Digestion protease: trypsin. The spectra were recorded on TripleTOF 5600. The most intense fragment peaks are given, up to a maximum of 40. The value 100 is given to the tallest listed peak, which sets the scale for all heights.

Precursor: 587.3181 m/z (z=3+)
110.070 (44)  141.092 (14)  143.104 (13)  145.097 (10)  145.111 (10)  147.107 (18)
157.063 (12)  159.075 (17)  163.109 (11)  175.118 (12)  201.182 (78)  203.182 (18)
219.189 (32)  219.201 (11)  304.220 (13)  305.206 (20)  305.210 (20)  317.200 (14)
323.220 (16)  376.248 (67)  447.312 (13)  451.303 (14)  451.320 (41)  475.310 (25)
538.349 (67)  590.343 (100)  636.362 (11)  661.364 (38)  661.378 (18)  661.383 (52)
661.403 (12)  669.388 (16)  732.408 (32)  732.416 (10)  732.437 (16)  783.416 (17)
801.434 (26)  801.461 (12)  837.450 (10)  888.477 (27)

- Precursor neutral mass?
  Taking the proton mass 1.00728 off the m/z and then multiplying by 3 gives 1758.932 Da.

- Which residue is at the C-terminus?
  K, lysine.

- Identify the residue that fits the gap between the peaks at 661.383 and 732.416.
  The spacing of 71.033 matches alanine (A), whose residue mass is 71.037.

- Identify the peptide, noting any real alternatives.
  (itraq8)-AVDAASSANMSK(itraq8)
Confidence: confident, 99%

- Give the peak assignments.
  internal-AS: 159.075
cleaved tag: 305.210
b1: 376.248
y1: 451.320
y2: 538.349
b3: 590.343
b4: 661.383
y3: 669.388
b5: 732.416
b6-H2O: 801.434
b7-H2O: 888.477

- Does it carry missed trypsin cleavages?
  None present.

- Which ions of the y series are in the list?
  y1, y2 and y3.

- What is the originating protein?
  Vacuolar protein sorting-associated protein 54 C-terminal domain-containing protein (Ahy_A03g012945, A0A445DUQ1), residues 556 to 567 (other genes whose proteins hold it: 1).